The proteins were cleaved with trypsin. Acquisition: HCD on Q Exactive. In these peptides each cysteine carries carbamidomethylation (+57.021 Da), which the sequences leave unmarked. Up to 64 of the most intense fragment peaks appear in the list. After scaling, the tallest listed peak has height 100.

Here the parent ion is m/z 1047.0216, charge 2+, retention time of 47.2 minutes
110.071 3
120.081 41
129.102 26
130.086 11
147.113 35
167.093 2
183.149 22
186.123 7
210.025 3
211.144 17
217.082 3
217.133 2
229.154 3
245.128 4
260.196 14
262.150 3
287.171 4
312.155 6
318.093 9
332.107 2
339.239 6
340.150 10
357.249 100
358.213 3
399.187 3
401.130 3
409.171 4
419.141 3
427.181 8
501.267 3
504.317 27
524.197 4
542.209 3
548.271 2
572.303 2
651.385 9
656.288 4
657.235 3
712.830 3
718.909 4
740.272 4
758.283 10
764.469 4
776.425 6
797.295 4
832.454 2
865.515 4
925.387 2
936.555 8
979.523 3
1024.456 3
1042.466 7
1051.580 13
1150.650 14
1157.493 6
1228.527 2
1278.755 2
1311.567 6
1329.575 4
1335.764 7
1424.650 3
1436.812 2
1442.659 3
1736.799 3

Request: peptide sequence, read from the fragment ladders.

Neutral mass 2092.029 Da (precursor m/z 1047.0216, 2+).

y series (read from the C-terminus; start 19.018, water plus a proton):
y1 147.113: +128.095 = K
y2 260.196: +113.083 = L/I
y3 357.249: +97.053 = P
y4 504.317: +147.068 = F
y5 651.385: +147.068 = F
y6 764.469: +113.084 = L/I
y7 865.515: +101.046 = T
y8 936.555: +71.040 = A
y9 1051.580: +115.025 = D
y10 1150.650: +99.070 = V
y11 1278.755: +128.105 = K
y12 1335.764: +57.009 = G
y13 1436.812: +101.048 = T
What remains between the final y ion and the whole peptide (MH+)? 656.22 = unidentified residues

b series | from N-terminus | start H+ (1.007):
b(n) 340.150: +339.143 = unidentified residues
b(n) 427.181: +87.031 = S
b(n) 542.209: +115.028 = D
b(n) 657.235: +115.026 = D
b(n) 758.283: +101.048 = T
b(n) 1042.466: +284.183 = tentatively K + R, order unknown
b(n) 1157.493: +115.027 = D
b(n) 1228.527: +71.034 = A
b(n) 1329.575: +101.048 = T
b(n) 1442.659: +113.084 = L/I
b(n) 1736.799: +294.140 = a gap consistent with F + F
The last b ion falls 338.23 short of MH+ minus water, which corresponds to unidentified residues

Together the steps give [339.143]SDDTGKVDATLFFPLK, with each open stretch written as its mass. Mass does not tell L from I, so L stands for either.

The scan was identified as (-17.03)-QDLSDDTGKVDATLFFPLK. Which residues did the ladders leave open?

(-17.03)-QDL weighs 339.143, for the gap of 339.143.
Whole peptide: calculated 2092.036 Da, measured 2092.029.

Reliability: 0.99
Peak annotations:
357.249	y3
120.081	F immonium
147.113	y1
504.317	y4
129.102	y1-H2O
183.149	internal-PL-CO
211.144	internal-PL
260.196	y2
1150.650	y10
1051.580	y9
130.086	y1-NH3
340.150	b3
758.283	b7
318.093	internal-SDD
651.385	y5
427.181	b4
936.555	y8
1042.466	b10
186.123	internal-GK
1335.764	y12
1157.493	b11
312.155	a3
776.425	y14++
1311.567	b13-H2O
339.239	y3-H2O
797.295	b8-H2O
245.128	internal-FP
524.197	b5-H2O
718.909	y13++
764.469	y6
287.171	internal-TGK
656.288	b13-H2O++
865.515	y7
1329.575	b13
740.272	b7-H2O
409.171	b4-H2O
358.213	internal-FPL
217.082	internal-DT
657.235	b6
712.830	b14-H2O++
1024.456	b10-H2O
419.141	internal-SDDT
542.209	b5
1442.659	b14
1424.650	b14-H2O
1736.799	b16
399.187	a4
332.107	internal-DDT
1436.812	y13
1278.755	y11
1228.527	b12
217.133	internal-FP-CO
925.387	b9-H2O